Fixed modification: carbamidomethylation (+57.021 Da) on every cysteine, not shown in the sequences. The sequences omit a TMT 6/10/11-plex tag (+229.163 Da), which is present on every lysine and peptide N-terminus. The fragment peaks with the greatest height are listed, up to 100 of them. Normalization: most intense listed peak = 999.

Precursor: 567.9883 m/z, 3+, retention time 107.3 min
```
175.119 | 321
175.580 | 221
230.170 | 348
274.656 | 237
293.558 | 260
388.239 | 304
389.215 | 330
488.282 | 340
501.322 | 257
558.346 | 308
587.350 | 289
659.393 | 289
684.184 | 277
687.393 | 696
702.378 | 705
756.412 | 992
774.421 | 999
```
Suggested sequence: ASIGESLLDVVVDR
Posterior probability: 0.99
Calculated monoisotopic mass: 1700.9512 Da
Precursor error: -4.7 ppm
Cleavages seen: 10 of 13
Protein's organism: Danio rerio
Neutral mass: 1700.943 Da
Matched peaks: 175.12 [y1], 230.17 [cleaved tag], 388.24 [b2], 389.22 [y3], 488.28 [y4], 501.32 [b3], 558.35 [b4], 587.35 [y5], 659.39 [a5], 687.39 [b5], 702.38 [y6], 756.41 [b6-H2O], 774.42 [b6]

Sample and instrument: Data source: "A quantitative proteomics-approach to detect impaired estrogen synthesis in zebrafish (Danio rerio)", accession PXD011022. The sample is from Danio rerio. Tissue homogenized in urea/thiourea/CHAPS/TEAB; TCEP reduction, iodoacetamide alkylation, overnight trypsin digestion; TMT-6plex labelling and pooling; nanoLC gradient 5–95% acetonitrile, data-dependent acquisition on Q Exactive. Recorded for this sample: material: liver; time: 21 days exposure. The peptides result from digestion with trypsin. Instrument | Q Exactive.